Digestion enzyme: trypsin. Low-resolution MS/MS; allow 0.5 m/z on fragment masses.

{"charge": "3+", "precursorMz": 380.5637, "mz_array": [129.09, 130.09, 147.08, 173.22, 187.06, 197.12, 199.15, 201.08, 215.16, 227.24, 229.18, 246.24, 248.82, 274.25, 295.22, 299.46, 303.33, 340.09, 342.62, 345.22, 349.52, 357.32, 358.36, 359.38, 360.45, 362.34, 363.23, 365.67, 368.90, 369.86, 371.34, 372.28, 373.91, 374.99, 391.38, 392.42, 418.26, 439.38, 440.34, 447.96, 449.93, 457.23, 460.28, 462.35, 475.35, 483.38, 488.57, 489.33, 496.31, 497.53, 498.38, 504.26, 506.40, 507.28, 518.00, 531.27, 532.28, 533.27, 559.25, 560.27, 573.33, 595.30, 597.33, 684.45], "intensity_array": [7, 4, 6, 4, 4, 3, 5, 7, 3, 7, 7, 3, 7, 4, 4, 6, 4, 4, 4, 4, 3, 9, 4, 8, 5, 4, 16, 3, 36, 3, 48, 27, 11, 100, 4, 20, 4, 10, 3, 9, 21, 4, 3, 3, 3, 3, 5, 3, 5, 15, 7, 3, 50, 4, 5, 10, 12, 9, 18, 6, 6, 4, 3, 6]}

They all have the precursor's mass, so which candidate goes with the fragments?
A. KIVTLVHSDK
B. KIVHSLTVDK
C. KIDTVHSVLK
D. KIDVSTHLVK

Choice D, KIDVSTHLVK. Tally of matched b and y ions: 6 for A, 7 for B, 10 for C and 16 for D.

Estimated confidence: 99%
Peak labels: 147.08 (y1), 246.24 (y2), 357.32 (b3), 359.38 (y3), 374.99 (prec-H2O+++), 392.42 (y7++), 447.96 (b8++), 449.93 (y8++), 496.31 (y4), 497.53 (b9++ or y9-H2O++), 506.40 (y9++), 597.33 (y5), 684.45 (y6)